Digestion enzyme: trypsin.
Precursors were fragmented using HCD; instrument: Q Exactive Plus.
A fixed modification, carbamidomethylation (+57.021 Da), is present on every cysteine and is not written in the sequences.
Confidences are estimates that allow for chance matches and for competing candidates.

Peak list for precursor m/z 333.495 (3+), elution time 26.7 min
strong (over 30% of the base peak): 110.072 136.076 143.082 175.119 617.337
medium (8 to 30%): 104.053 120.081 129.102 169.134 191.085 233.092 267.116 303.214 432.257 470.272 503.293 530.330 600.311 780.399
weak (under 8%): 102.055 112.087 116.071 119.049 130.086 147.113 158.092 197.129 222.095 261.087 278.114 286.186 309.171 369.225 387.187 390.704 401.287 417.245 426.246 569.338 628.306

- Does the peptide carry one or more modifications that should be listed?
  No.

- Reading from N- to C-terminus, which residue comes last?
  R, arginine.

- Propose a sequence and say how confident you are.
  SMYNAEKR
Conf.: very strong
Lower-ranked matches: -

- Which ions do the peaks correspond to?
  102.055  E immonium
104.053  M immonium
112.087  R-NH3 immonium
136.076  Y immonium
158.092  y1-NH3
175.119  y1
191.085  a2
278.114  YN internal
286.186  y2-NH3
303.214  y2
309.171  y5(2+)
390.704  y6(2+)
432.257  y3
503.293  y4
600.311  y5-NH3
617.337  y5
780.399  y6

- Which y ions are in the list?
  y1, y2, y3, y4, y5 and y6.

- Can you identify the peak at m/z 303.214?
  The ion at m/z 303.214 is y2, corresponding to the last 2 residues (KR), charge 1+.

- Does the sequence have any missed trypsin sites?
  1, C-terminal to K7.

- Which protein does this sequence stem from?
  Small ribosomal subunit protein uS8z/uS8w (RPS15AA, P42798), residues 13 to 20; number of other genes with the same peptide: 2.